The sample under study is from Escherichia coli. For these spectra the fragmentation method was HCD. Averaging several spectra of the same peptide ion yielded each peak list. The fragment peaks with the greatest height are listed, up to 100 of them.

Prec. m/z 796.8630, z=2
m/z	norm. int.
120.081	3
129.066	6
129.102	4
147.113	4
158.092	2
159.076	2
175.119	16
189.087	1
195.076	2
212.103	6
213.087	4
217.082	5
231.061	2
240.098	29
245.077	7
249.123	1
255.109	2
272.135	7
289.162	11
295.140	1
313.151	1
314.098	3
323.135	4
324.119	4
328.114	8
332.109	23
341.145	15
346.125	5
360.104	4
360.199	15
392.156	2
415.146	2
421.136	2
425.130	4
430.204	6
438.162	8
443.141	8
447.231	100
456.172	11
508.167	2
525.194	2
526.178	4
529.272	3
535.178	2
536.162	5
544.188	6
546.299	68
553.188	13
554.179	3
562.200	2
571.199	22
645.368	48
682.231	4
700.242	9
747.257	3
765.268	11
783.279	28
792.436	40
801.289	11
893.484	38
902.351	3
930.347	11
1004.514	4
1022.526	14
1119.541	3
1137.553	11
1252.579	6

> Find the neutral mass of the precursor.
1591.711 Da, the result of (m/z minus 1.00728) times 2.

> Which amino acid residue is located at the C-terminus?
It is arginine (R).

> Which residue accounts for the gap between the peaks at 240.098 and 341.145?
The gap comes to 101.047. The residue that fits is threonine (T), residue mass 101.048.

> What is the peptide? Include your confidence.
Q[Gln->pyro-Glu]QTDDETFVVSANR
Confidence: 99%

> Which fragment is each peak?
175.119  y1
289.162  y2
360.199  y3
447.231  y4
546.299  y5
645.368  y6
792.436  y7
893.484  y8
1022.526  y9
1137.553  y10
1252.579  y11
240.098  b2
341.145  b3
456.172  b4
571.199  b5
700.242  b6
801.289  b7
158.092  y1-NH3
272.135  y2-NH3
430.204  y4-NH3
529.272  y5-NH3
1004.514  y9-H2O
1119.541  y10-H2O
323.135  b3-H2O
324.119  b3-NH3
438.162  b4-H2O
553.188  b5-H2O
554.179  b5-NH3
682.231  b6-H2O
783.279  b7-H2O
930.347  b8-H2O
212.103  a2
313.151  a3
159.076  int(SA)
189.087  int(TD-CO)
217.082  int(TD)
231.061  int(DD)
245.077  int(DE)
249.123  int(TF)
314.098  int(TDD-H2O)
328.114  int(DET-H2O)
332.109  int(TDD)
346.125  int(DET)
360.104  int(DDE)
120.081  F immonium

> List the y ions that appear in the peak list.
y1, y2, y3, y4, y5, y6, y7, y8, y9, y10 and y11.

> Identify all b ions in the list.
b2, b3, b4, b5, b6 and b7.